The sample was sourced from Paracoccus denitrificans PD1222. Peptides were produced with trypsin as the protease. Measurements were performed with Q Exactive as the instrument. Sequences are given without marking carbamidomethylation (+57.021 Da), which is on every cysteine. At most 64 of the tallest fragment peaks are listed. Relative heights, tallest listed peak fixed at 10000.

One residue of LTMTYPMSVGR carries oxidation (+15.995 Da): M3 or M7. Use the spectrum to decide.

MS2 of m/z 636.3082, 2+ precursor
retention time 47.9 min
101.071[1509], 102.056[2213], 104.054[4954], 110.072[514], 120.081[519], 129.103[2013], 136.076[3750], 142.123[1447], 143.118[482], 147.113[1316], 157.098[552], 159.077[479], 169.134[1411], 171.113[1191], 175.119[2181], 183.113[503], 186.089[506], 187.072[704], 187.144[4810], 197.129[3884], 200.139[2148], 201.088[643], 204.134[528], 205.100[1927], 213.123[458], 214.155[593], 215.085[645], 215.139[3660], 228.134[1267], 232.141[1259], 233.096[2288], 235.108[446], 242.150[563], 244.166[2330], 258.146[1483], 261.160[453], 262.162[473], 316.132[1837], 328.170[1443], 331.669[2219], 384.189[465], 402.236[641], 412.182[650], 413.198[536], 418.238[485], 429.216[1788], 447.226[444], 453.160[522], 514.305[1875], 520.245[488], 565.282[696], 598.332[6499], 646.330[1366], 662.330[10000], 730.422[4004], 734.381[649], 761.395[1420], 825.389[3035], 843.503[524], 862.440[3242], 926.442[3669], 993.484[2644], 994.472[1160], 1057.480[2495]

A modification at M7 accounts for y6 at 662.330, y7 at 825.389 and y8 at 926.442, whereas one at M3 does not. The modification is on M7: LTMTYPM(ox)SVGR.

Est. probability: 0.99
Assigned peaks: immonium M at 104.05, internal VG-CO at 129.10, immonium Y at 136.08, internal VG at 157.10, y1 at 175.12, a2 at 187.14, b2-H2O at 197.13, internal TM-CO at 205.10, internal TM-H2O at 215.09, b2 at 215.14, y2 at 232.14, internal TM at 233.10, b3-H2O at 328.17, y6++ at 331.67, y7++ at 413.20, y4 at 418.24, b4-H2O at 429.22, b4 at 447.23, y9-H2O++ at 520.25, y5 at 565.28, y6-CH4SO at 598.33, y6 at 662.33, y7-CH4SO at 761.40, y7 at 825.39, y8-CH4SO at 862.44, y8 at 926.44, y9-CH4SO at 993.48, y9 at 1057.48